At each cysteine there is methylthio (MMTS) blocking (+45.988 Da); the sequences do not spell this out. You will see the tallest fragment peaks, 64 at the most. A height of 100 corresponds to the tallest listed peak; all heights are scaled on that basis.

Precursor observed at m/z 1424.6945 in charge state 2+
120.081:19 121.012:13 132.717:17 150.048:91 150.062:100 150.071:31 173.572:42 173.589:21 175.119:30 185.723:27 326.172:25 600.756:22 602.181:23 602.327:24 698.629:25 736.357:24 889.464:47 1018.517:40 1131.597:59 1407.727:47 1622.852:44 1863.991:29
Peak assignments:
175.119: y1 +R
602.327: y5
889.464: y8 +SSI
1018.517: y9 +E
1131.597: y10 +I
1407.727: y12 +YI
1622.852: y14 +SQ
1863.991: y16 +LQ
120.081: imm. F
Ranking: {"ACEVFQNFLQSQYIIESSILQADR": 0.90}
Modified residues: only the fixed ones; Elemental formula: C125H194N32O40S2; Precursor mass error: +6.1 ppm; Explained intensity: 42%; Bond coverage: 8 of 23; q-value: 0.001; Order not shown by the fragments: A1-F8, L9-Q10, S11-Q12, Y13-I14, S17-I19, L20-D23

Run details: The biological source of the sample is Mus musculus. The sample: material: lacrimal gland; strain: NOR/LtJ (NOD-derived); health: Sjögren's disease model (dry eye); time: 38 weeks of age; extract: urea lysate, S-Trap tryptic digest. The proteins were cleaved with trypsin. These are HCD spectra acquired on Orbitrap Fusion ETD.